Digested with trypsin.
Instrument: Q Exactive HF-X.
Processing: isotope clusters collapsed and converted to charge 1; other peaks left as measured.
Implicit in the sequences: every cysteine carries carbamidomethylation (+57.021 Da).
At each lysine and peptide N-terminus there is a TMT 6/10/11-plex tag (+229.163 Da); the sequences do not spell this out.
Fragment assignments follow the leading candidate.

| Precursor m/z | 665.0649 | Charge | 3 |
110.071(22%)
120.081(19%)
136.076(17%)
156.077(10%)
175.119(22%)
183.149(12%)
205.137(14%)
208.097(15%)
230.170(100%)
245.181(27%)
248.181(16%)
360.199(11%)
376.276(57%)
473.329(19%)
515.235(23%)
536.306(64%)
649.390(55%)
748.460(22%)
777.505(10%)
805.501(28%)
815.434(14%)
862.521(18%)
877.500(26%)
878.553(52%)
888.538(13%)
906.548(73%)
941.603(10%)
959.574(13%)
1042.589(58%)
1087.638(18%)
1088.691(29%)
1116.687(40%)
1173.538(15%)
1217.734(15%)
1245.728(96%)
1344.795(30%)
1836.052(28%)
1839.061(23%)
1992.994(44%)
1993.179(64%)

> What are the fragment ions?
  376.276 y1
  536.306 y2
  649.390 y3
  748.460 y4
  877.500 y5
  1087.638 y7
  805.501 b3
  906.548 b4
  1116.687 b6
  1245.728 b7
  1344.795 b8
  888.538 b4-H2O
  777.505 a3
  878.553 a4
  1088.691 a6
  1217.734 a7
  1993.179 precursor
  230.170 whole tag

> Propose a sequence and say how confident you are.
* KMSTPIEVLCK (prob. 99%)